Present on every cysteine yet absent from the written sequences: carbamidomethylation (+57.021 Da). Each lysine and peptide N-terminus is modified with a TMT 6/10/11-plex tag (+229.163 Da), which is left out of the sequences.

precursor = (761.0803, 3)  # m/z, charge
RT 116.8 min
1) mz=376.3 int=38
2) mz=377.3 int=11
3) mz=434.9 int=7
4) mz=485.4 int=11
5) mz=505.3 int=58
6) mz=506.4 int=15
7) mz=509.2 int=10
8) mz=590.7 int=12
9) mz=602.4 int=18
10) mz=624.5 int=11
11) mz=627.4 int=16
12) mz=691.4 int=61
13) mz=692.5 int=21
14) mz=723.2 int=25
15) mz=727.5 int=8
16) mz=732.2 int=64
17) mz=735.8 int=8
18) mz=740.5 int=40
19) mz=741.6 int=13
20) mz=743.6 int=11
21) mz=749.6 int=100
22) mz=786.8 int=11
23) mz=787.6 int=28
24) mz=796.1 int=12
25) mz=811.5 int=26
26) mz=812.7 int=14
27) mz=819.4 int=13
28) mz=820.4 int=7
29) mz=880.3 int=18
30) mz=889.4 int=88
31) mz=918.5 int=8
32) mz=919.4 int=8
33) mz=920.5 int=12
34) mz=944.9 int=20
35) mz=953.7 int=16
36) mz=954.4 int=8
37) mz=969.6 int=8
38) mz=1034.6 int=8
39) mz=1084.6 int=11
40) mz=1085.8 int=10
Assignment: VAQVLAGTDYNTQWEK
Estimated confidence: confident, 99%
PTMs: only the fixed ones
Intensity explained: 67%
Bonds covered: 12 of 15
Source protein: Uncharacterized protein (PAPYR_310, A0ABQ8UVD8)
Order not shown by the fragments: V1-V4
Peak identities: b14 2+ (889.4), b12 2+ (732.2), y3 (691.4), y2 (505.3), b5 (740.5), y1 (376.3), b6 (811.5), y3 iso1 (692.5), b4 (627.4), b15 2+ (953.7), y2 iso1 (506.4), b6 iso1 (812.7), y4 (819.4), b5 iso1 (741.6), b13 2+ (796.1), y5 (920.5), y1 iso1 (377.3), b9 (1084.6), b8 2+ (485.4), b10 2+ (624.5), y6 (1034.6), b8 (969.6), y10 2+ (735.8), b7 2+ (434.9), y4 iso1 (820.4)

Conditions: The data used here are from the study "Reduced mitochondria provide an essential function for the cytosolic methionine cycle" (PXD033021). The sample was obtained from Paratrimastix pyriformis. The study maps the subcellular proteome of the free-living anaerobic flagellate Paratrimastix pyriformis, which has reduced mitochondria, using LOPIT. Differential centrifugation fractions were TMT-labelled, pooled into one multiplex and split into high-pH reversed-phase fractions, to assign proteins to organelles including those of one-carbon folate metabolism. The sample was digested using trypsin. MS2 spectra: CID, acquired on Orbitrap Fusion. The fragment scans are low resolution (about ±0.5 m/z).